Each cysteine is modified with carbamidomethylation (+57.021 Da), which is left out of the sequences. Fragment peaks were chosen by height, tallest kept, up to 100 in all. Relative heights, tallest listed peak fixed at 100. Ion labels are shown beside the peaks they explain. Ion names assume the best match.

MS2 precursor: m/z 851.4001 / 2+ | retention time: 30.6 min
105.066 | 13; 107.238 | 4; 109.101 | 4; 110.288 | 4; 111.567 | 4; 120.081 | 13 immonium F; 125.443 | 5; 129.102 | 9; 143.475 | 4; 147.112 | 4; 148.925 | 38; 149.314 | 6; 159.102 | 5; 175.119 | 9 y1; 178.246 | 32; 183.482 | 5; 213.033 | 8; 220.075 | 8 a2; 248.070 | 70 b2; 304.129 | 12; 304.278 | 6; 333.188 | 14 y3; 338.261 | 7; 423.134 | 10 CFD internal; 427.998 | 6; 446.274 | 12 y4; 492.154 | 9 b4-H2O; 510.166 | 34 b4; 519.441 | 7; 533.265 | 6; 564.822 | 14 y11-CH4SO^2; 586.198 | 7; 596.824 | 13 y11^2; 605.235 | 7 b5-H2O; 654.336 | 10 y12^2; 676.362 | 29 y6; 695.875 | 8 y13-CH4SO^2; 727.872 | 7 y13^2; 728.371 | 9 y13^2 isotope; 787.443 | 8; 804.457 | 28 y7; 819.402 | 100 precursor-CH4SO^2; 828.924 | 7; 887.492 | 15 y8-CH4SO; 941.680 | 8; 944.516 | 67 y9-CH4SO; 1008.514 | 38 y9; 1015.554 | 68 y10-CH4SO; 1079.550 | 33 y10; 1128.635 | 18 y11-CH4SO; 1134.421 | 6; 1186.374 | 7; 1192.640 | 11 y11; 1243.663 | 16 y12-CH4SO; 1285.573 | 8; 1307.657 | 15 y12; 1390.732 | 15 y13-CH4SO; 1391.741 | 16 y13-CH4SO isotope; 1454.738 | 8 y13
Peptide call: SCFDLAGM[Oxidation]KTELSAR (prob. 99%)
Mods: oxidation on M8 | Elemental formula: C70H116N20O25S2 | Calculated monoisotopic mass: 1700.7862 Da | Precursor error: -0.3 ppm | Matched intensity: 75% | Bond coverage: 10 of 14 | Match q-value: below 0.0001

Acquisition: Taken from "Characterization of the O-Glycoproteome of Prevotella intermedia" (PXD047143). The sample was taken from Prevotella intermedia ATCC 25611 = DSM 20706. The sample: strain: ATCC 25611. Digested with trypsin. These spectra were measured on Orbitrap Fusion Lumos.